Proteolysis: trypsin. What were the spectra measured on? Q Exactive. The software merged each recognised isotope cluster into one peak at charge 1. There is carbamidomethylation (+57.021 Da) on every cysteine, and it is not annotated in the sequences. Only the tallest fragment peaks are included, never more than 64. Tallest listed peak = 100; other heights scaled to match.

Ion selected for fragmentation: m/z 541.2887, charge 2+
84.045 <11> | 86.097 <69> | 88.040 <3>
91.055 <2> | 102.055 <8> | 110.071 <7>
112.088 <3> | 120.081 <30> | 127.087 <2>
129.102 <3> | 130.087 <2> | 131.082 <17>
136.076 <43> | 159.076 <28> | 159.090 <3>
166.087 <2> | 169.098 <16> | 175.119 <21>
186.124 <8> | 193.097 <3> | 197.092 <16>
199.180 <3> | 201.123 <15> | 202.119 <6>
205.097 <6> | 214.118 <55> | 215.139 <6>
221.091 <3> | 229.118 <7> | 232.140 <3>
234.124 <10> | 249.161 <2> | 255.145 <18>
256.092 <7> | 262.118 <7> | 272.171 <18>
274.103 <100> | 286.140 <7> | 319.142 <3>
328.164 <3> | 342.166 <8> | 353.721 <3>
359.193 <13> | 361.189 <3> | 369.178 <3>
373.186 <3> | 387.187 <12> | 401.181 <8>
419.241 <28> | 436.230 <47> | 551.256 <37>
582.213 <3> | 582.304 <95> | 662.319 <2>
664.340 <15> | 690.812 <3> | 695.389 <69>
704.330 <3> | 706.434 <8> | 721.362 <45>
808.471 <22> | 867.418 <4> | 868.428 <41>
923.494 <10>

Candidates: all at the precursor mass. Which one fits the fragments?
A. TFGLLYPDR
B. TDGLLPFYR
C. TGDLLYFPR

TGDLLYFPR, listed as C. Count of matched b and y ions: 2 for A, 6 for B and 10 for C.

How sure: confident, 99%
Annotated peaks:
175.119: y1
272.171: y2
419.241: y3
582.304: y4
695.389: y5
808.471: y6
923.494: y7
159.076: b2
274.103: b3
387.187: b4
255.145: y2-NH3
256.092: b3-H2O
369.178: b4-H2O
131.082: a2
359.193: a4
201.123: int(DL-CO)
229.118: int(DL)
286.140: int(GDL)
86.097: imm. L/I
88.040: imm. D
112.088: imm. R-NH3
120.081: imm. F
136.076: imm. Y